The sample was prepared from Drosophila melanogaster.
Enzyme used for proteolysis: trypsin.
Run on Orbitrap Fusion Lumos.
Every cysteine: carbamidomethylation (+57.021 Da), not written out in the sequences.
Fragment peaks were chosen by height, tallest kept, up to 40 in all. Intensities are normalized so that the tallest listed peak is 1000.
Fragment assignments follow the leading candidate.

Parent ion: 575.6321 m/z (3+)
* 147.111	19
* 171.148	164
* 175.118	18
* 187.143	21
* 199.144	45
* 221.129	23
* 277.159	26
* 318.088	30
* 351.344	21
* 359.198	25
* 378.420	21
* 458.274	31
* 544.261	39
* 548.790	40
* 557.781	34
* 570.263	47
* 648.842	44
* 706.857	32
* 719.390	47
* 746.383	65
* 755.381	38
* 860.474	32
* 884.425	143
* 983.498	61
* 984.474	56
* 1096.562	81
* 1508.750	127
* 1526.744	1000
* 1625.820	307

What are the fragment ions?
175.12: y1, 570.26: y4, 755.38: y6, 884.43: y7, 983.50: y8, 1096.56: y9, 548.79: y9 2+, 648.84: y11 2+, 1526.74: y13, 1625.82: y14, 199.14: b2, 1508.75: y13-H2O, 171.15: a2

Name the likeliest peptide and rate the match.
VVDDSILVEGKHEER
Match probability: 99%

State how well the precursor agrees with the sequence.
m/z (calc) = 575.6320; error = +0.2 ppm.

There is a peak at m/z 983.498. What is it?
Ion: y8. m/z: 983.498. Corresponds to the last 8 residues (VEGKHEER), charge 1+.